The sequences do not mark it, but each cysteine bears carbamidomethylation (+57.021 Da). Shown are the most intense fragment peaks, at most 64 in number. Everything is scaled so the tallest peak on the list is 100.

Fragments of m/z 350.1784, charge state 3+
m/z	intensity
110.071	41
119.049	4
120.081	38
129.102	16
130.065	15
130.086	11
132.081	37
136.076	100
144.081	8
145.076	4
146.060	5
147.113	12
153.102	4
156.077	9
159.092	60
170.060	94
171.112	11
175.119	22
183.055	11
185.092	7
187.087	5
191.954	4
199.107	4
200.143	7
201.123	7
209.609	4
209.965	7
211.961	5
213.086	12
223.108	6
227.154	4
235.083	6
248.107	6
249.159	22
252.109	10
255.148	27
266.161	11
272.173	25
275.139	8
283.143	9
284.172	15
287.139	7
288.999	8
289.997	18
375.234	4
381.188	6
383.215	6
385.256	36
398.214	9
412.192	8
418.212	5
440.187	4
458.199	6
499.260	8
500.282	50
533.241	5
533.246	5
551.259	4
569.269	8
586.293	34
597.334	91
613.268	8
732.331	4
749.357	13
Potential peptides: {"WLYSTNHK": "high"}
Calculated monoisotopic mass: 1047.5138 Da
Share of listed intensity explained: 36%
Backbone bonds with an ion: 6 of 7
Observed mass: 1047.513 Da
Ions assigned:
- immonium H, 110.071
- y1-H2O, 129.102
- y1-NH3, 130.086
- immonium Y, 136.076
- y1, 147.113
- immonium W, 159.092
- y2-H2O, 266.161
- a2, 272.173
- y2, 284.172
- y3-NH3, 381.188
- y3, 398.214
- int(STNH), 440.187
- y4, 499.260
- y5-NH3, 569.269
- y5, 586.293
- y6-NH3, 732.331
- y6, 749.357

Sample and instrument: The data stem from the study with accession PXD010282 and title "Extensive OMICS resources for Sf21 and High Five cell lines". The study covers Spodoptera frugiperda and Trichoplusia ni. The sample: strain: Sf21; material: cells; extract: tryptic peptides, high pH reversed-phase prefractionated; method: MaxQuant Andromeda peak list, HCD FTMS. The protease here was trypsin. Fragment peaks have been charge-reduced to 1+ wherever their charge could be determined.